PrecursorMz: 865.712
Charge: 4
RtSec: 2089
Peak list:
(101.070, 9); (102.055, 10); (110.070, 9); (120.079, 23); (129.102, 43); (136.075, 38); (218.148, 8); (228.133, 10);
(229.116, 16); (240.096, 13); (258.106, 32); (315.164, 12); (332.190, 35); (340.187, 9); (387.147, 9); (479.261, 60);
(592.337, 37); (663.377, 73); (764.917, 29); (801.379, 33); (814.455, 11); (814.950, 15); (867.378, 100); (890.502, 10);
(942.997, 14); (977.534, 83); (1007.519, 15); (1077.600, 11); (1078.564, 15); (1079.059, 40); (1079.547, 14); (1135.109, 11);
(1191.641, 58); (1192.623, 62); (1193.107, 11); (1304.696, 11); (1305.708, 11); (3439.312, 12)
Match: KHQKPVPAMGVQGGIVEQEAAIDVSNIAIFNAK
ID confidence: good, 90%
PTMs: none | Explained intensity: 74% | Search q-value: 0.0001 | Protein's organism: Vibrio cholerae | Observed mass: 3458.819 Da
Assigned peaks: 101.07 -> immonium Q, 102.06 -> immonium E, 110.07 -> immonium H, 120.08 -> immonium F, 129.10 -> y1-H2O, 218.15 -> y2, 228.13 -> internal VQ, 229.12 -> internal VE, 240.10 -> internal EQ-H2O, 258.11 -> internal EQ, 315.16 -> y3-NH3, 332.19 -> y3, 387.15 -> internal EQE, 479.26 -> y4, 592.34 -> y5, 663.38 -> y6, 764.92 -> b15^2, 814.46 -> b16^2, 814.95 -> b16^2 iso1, 890.50 -> y8, 943.00 -> b18^2, 977.53 -> y9, 1007.52 -> b19^2, 1078.56 -> b21^2, 1135.11 -> b22^2, 1191.64 -> y11, 1192.62 -> b23^2, 1304.70 -> y12, 1305.71 -> y12 iso1

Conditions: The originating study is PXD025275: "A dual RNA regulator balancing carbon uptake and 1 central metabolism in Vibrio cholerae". Organism: Vibrio cholerae O1 biovar El Tor str. N16961. Co-immunoprecipitation proteomics to identify proteins binding the small protein VcdP in Vibrio cholerae. Wild-type cells carrying an empty vector control or a SPA-tagged VcdP over-expression plasmid were pulled down with anti-FLAG antibody, in three replicates each. Experimental condition: material: cell lysate immunoprecipitate; genotype: wild type with SPA-tagged vcdP over-expression plasmid; treatment: anti-FLAG pull-down; medium: LB; time: mid-log phase. Proteolysis was carried out with trypsin. The spectra come from Q Exactive Plus, and fragmentation was by HCD.